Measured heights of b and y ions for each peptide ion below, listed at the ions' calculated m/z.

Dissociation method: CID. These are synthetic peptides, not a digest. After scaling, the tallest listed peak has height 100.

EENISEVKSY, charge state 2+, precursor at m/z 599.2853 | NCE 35
182.081 ... 4 y1
259.092 ... 3 b2
269.113 ... 19 y2
373.135 ... 6 b3
397.208 ... 43 y3
465.232 ... 1 b8++
470.243 ... 2 y8++
486.219 ... 11 b4
496.277 ... 28 y4
508.748 ... 4 b9++
534.764 ... 1 y9++
573.251 ... 3 b5
625.319 ... 16 y5
702.294 ... 4 b6
712.351 ... 100 y6
801.362 ... 17 b7
825.435 ... 6 y7
929.457 ... 10 b8
939.478 ... 11 y8
1016.490 ... 8 b9
1068.521 ... 1 y9

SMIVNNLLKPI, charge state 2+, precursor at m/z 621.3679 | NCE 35
219.080 ... 2 b2
229.155 ... 65 y2
332.164 ... 4 b3
349.234 ... 1 y6++
357.250 ... 27 y3
406.255 ... 1 y7++
431.232 ... 2 b4
455.790 ... 1 y8++
470.334 ... 7 y4
507.294 ... 1 b9++
512.332 ... 3 y9++
545.275 ... 1 b5
555.821 ... 8 b10++
577.852 ... 1 y10++
583.418 ... 2 y5
659.318 ... 1 b6
697.461 ... 2 y6
772.402 ... 8 b7
811.504 ... 6 y7
885.486 ... 32 b8
910.572 ... 5 y8
1013.581 ... 100 b9
1023.656 ... 3 y9
1110.634 ... 1 b10

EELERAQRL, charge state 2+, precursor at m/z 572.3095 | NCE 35
244.153 ... 2 y4++
259.092 ... 2 b2
288.203 ... 3 y2
322.204 ... 10 y5++
372.177 ... 2 b3
386.725 ... 12 y6++
416.262 ... 4 y3
443.267 ... 28 y7++
487.299 ... 15 y4
501.219 ... 5 b4
506.762 ... 100 b8++
507.788 ... 55 y8++
643.400 ... 3 y5
657.320 ... 4 b5
728.357 ... 3 b6
772.442 ... 2 y6
856.416 ... 3 b7
885.526 ... 16 y7
1012.517 ... 6 b8
1014.569 ... 1 y8

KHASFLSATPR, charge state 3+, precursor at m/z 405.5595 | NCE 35
133.584 ... 1 b2++
136.589 ... 1 y2++
169.103 ... 1 b3++
175.119 ... 2 y1
187.113 ... 2 y3++
212.619 ... 1 b4++
222.632 ... 2 y4++
266.148 ... 18 y5++
266.161 ... 18 b2
272.172 ... 20 y2
286.153 ... 5 b5++
322.690 ... 9 y6++
337.198 ... 4 b3
342.695 ... 94 b6++
373.219 ... 42 y3
386.211 ... 33 b7++
396.224 ... 6 y7++
421.730 ... 14 b8++
424.230 ... 3 b4
439.740 ... 2 y8++
444.257 ... 40 y4
472.253 ... 7 b9++
475.259 ... 2 y9++
531.289 ... 100 y5
543.788 ... 6 y10++
571.299 ... 14 b5
644.373 ... 3 y6
684.383 ... 23 b6
771.415 ... 2 b7
791.441 ... 1 y7
842.452 ... 1 b8
878.473 ... 1 y8
943.500 ... 1 b9
949.510 ... 1 y9

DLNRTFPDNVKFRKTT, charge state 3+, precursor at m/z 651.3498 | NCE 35
221.113 ... 2 y2
229.118 ... 2 b2
250.135 ... 1 b4++
253.158 ... 1 y4++
300.659 ... 1 b5++
343.161 ... 1 b3
349.208 ... 4 y3
374.193 ... 1 b6++
390.740 ... 25 y6++
440.274 ... 16 y7++
480.233 ... 4 b8++
499.262 ... 10 b4
505.309 ... 14 y4
537.254 ... 13 b9++
586.788 ... 12 b10++
600.310 ... 23 b5
603.336 ... 33 y10++
652.378 ... 7 y5
676.870 ... 5 y11++
724.370 ... 7 b12++
727.394 ... 13 y12++
747.378 ... 60 b6
780.473 ... 92 y6
802.421 ... 17 b13++
805.444 ... 4 y13++
844.431 ... 10 b7
862.466 ... 10 y14++
866.468 ... 32 b14++
879.541 ... 9 y7
916.992 ... 3 b15++
959.458 ... 100 b8
993.584 ... 5 y8
1073.501 ... 34 b9
1108.611 ... 4 y9
1172.569 ... 24 b10
1205.664 ... 3 y10
1300.664 ... 2 b11
1352.732 ... 1 y11
1453.780 ... 1 y12
1603.834 ... 1 b13

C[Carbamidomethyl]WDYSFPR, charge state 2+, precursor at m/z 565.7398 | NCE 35
175.119 ... 2 y1
253.640 ... 1 y4++
272.172 ... 21 y2
335.171 ... 1 y5++
347.117 ... 23 b2
392.685 ... 1 y6++
419.240 ... 20 y3
462.144 ... 24 b3
485.725 ... 1 y7++
506.272 ... 34 y4
625.208 ... 7 b4
669.336 ... 36 y5
712.240 ... 5 b5
784.362 ... 100 y6
859.308 ... 4 b6
956.361 ... 1 b7
970.442 ... 3 y7

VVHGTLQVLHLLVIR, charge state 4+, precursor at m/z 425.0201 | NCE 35
144.605 ... 1 y2++
168.605 ... 1 b3++
175.119 ... 1 y1
194.139 ... 1 y3++
197.116 ... 1 b4++
199.144 ... 1 b2
247.640 ... 1 b5++
250.681 ... 1 y4++
250.838 ... 1 y6+++
288.203 ... 4 y2
288.532 ... 4 y7+++
304.182 ... 11 b6++
307.223 ... 3 y5++
336.203 ... 4 b3
368.211 ... 33 b7++
387.271 ... 12 y3
399.908 ... 1 b11+++
417.745 ... 1 b8++
432.295 ... 29 y7++
435.619 ... 1 y11+++
437.603 ... 1 b12+++
454.626 ... 1 y12+++
470.626 ... 1 b13+++
474.287 ... 1 b9++
481.829 ... 100 y8++
494.272 ... 11 b5
500.312 ... 22 y13+++
500.355 ... 22 y4
508.320 ... 11 b14+++
533.335 ... 10 y14+++
542.817 ... 4 b10++
545.858 ... 46 y9++
599.359 ... 8 b11++
602.400 ... 3 y10++
607.356 ... 15 b6
613.440 ... 9 y5
652.924 ... 1 y11++
655.901 ... 3 b12++
681.435 ... 1 y12++
705.435 ... 1 b13++
735.415 ... 8 b7
750.498 ... 2 y6
799.499 ... 1 y14++
834.483 ... 1 b8
863.583 ... 1 y7
947.567 ... 1 b9
962.651 ... 1 y8

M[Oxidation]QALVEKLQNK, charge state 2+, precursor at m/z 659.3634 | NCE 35
261.156 ... 16 y2
276.101 ... 29 b2
347.138 ... 56 b3
380.222 ... 1 y6++
389.214 ... 10 y3
408.718 ... 1 b7++
429.756 ... 1 y7++
460.222 ... 28 b4
465.260 ... 1 b8++
486.298 ... 4 y8++
502.298 ... 33 y4
521.816 ... 13 y9++
529.289 ... 3 b9++
559.291 ... 22 b5
585.846 ... 8 y10++
586.311 ... 8 b10++
630.393 ... 46 y5
688.333 ... 16 b6
759.436 ... 80 y6
816.428 ... 8 b7
858.504 ... 100 y7
929.512 ... 23 b8
971.588 ... 74 y8
1042.625 ... 72 y9
1057.571 ... 27 b9
1170.684 ... 2 y10
1171.614 ... 11 b10

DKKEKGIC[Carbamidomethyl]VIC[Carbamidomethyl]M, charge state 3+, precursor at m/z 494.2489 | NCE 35
150.058 ... 6 y1
244.129 ... 1 b2
251.137 ... 1 b4++
310.089 ... 14 y2
315.184 ... 1 b5++
372.224 ... 1 b3
400.237 ... 1 b7++
423.173 ... 2 y3
480.253 ... 4 b8++
501.267 ... 1 b4
522.241 ... 1 y4
529.787 ... 6 b9++
555.261 ... 2 y9++
586.329 ... 46 b10++
619.309 ... 3 y10++
629.362 ... 4 b5
666.344 ... 100 b11++
682.272 ... 1 y5
683.356 ... 1 y11++
686.383 ... 1 b6
795.356 ... 1 y6
799.467 ... 1 b7
852.378 ... 1 y7
959.498 ... 1 b8
1058.566 ... 1 b9
1237.610 ... 1 y10

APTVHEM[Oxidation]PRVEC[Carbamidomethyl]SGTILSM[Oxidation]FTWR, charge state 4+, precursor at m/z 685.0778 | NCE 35
231.627 ... 1 y3++
270.145 ... 1 b3
361.198 ... 20 y2
369.213 ... 4 b4
378.679 ... 3 y5++
378.862 ... 3 b10+++
422.195 ... 12 y6++
440.205 ... 3 b8++
462.246 ... 22 y3
475.220 ... 2 b12+++
478.737 ... 11 y7++
504.231 ... 3 b13+++
506.272 ... 9 b5
518.256 ... 4 b9++
523.238 ... 6 b14+++
535.279 ... 11 y8++
556.920 ... 14 b15+++
594.615 ... 25 b16+++
609.314 ... 36 y4
614.313 ... 18 y10++
620.303 ... 16 y15+++
632.310 ... 65 b17+++
632.311 ... 65 b11++
635.315 ... 10 b6
652.654 ... 31 y16+++
657.829 ... 62 y11++
661.320 ... 46 b18+++
701.666 ... 23 y17+++
712.326 ... 6 b12++
744.680 ... 11 y18+++
756.350 ... 27 y5
759.355 ... 22 b20+++
782.350 ... 8 b7
784.353 ... 12 b14++
790.366 ... 19 y19+++
793.038 ... 56 b21+++
802.366 ... 3 y13++
823.389 ... 11 y20+++
834.877 ... 57 b15++
843.382 ... 60 y6
851.900 ... 11 y14++
855.064 ... 9 b22+++
879.403 ... 7 b8
889.422 ... 9 y22+++
891.419 ... 100 b16++
947.961 ... 44 b17++
956.466 ... 22 y7
991.477 ... 1 b18++
1035.504 ... 2 b9
1064.995 ... 7 b19++
1069.550 ... 2 y8
1116.516 ... 2 y18++
1134.572 ... 2 b10
1170.598 ... 1 y9
1227.619 ... 1 y10
1333.630 ... 1 y22++

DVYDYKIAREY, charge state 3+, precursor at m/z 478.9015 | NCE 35
182.081 ... 1 y1
215.103 ... 7 b2
234.116 ... 1 y3++
269.635 ... 1 y4++
311.124 ... 1 y2
326.177 ... 1 y5++
378.166 ... 1 b3
390.224 ... 1 y6++
392.679 ... 1 b6++
449.221 ... 1 b7++
467.225 ... 2 y3
471.756 ... 5 y7++
493.193 ... 1 b4
529.269 ... 4 y8++
538.262 ... 1 y4
562.790 ... 1 b9++
610.801 ... 100 y9++
627.312 ... 1 b10++
651.346 ... 1 y5
656.256 ... 1 b5
779.441 ... 1 y6
784.351 ... 1 b6
897.435 ... 1 b7
942.504 ... 1 y7

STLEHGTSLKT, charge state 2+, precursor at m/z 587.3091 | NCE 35
189.087 ... 2 b2
248.160 ... 14 y2
302.171 ... 3 b3
313.151 ... 1 b6++
361.245 ... 3 y3
372.206 ... 4 y7++
407.190 ... 1 b8++
431.214 ... 7 b4
436.727 ... 5 y8++
448.277 ... 10 y4
463.733 ... 2 b9++
493.269 ... 33 y9++
527.780 ... 50 b10++
543.793 ... 8 y10++
549.324 ... 7 y5
568.273 ... 20 b5
606.346 ... 24 y6
625.294 ... 7 b6
726.342 ... 22 b7
743.405 ... 40 y7
813.374 ... 13 b8
872.447 ... 21 y8
926.458 ... 100 b9
985.531 ... 11 y9
1054.553 ... 7 b10
1086.579 ... 1 y10

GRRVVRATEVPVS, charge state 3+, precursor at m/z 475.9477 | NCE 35
185.619 ... 1 b3++
205.118 ... 2 y2
214.130 ... 7 b2
235.153 ... 1 b4++
302.171 ... 16 y3
362.738 ... 2 b6++
370.231 ... 2 b3
401.239 ... 6 y4
429.738 ... 1 y8++
448.780 ... 20 b8++
469.299 ... 1 b4
479.272 ... 1 y9++
513.302 ... 19 b9++
528.806 ... 1 y10++
530.282 ... 1 y5
562.836 ... 100 b10++
568.368 ... 1 b5
606.857 ... 1 y11++
611.362 ... 4 b11++
631.330 ... 1 y6
660.897 ... 48 b12++
684.907 ... 1 y12++
702.367 ... 1 y7
724.469 ... 1 b6
795.506 ... 1 b7
858.468 ... 1 y8
896.554 ... 1 b8
957.536 ... 1 y9
1056.605 ... 1 y10
1124.665 ... 1 b10

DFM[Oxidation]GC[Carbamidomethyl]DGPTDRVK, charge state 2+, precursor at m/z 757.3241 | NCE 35
246.181 ... 1 y2
263.103 ... 1 b2
358.208 ... 1 y6++
402.282 ... 14 y3
410.138 ... 6 b3
444.233 ... 1 y8++
467.159 ... 3 b4
517.309 ... 3 y4
524.248 ... 2 y9++
552.759 ... 3 y10++
618.357 ... 2 y5
626.276 ... 13 y11++
627.190 ... 14 b5
634.737 ... 2 b11++
684.271 ... 3 b12++
699.811 ... 61 y12++
715.410 ... 7 y6
742.217 ... 34 b6
772.431 ... 100 y7
799.239 ... 2 b7
887.458 ... 8 y8
896.291 ... 1 b8
997.339 ... 2 b9
1047.489 ... 3 y9
1104.510 ... 12 y10
1112.366 ... 6 b10
1251.546 ... 1 y11
1268.467 ... 1 b11
1367.536 ... 6 b12